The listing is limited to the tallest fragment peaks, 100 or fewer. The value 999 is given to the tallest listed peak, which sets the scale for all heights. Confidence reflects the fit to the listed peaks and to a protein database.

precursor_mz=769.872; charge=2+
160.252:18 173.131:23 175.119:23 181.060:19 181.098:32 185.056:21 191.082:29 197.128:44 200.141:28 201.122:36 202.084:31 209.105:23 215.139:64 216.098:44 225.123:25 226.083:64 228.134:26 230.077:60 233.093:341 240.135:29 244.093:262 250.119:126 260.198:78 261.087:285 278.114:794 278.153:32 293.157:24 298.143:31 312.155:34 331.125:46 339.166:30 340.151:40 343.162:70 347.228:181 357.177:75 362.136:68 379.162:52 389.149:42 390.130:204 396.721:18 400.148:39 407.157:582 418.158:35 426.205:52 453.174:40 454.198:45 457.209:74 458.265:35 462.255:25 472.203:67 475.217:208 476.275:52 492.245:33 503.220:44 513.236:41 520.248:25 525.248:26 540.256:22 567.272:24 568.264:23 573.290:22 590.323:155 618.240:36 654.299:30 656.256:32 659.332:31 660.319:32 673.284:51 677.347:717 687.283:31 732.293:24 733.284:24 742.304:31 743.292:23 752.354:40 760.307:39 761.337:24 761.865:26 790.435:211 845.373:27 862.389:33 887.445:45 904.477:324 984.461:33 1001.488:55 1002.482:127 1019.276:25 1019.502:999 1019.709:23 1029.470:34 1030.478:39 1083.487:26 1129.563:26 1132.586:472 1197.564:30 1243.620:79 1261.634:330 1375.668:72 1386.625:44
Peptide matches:
1. YNEIDNISNESIK, firm
Modified residues: none | Elemental formula: C65H103N17O26 | Intensity explained: 77% | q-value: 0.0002
Ion assignments:
260.198 y2
347.228 y3
476.275 y4
590.323 y5
677.347 y6
790.435 y7
904.477 y8
1019.502 y9
1132.586 y10
1261.634 y11
1375.668 y12
278.114 b2
407.157 b3
520.248 b4
862.389 b7
458.265 y4-H2O
573.290 y5-NH3
659.332 y6-H2O
660.319 y6-NH3
887.445 y8-NH3
1001.488 y9-H2O
1002.482 y9-NH3
1243.620 y11-H2O
261.087 b2-NH3
389.149 b3-H2O
390.130 b3-NH3
503.220 b4-NH3
618.240 b5-NH3
732.293 b6-NH3
845.373 b7-NH3
250.119 a2
379.162 a3
492.245 a4
173.131 IS-CO internal
200.141 NI-CO internal
201.122 IS internal
202.084 SN internal
216.098 NE-CO internal
226.083 NE-H2O internal
228.134 NI internal
230.077 DN internal
244.093 NE internal
331.125 SNE internal
339.166 NEI-H2O internal
343.162 IDN internal
357.177 NEI internal
418.158 SNES internal
472.203 NEID internal

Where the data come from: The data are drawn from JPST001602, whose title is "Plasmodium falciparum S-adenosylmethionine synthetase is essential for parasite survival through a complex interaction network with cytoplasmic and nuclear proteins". Experimental condition: organism: Plasmodium falciparum; strain: NF54; extract: streptavidin pull-down of biotinylated proteins; method: nanoLC-MS/MS Orbitrap Exploris 480 DDA positive mode. Digested with trypsin. Ions fragmented via HCD.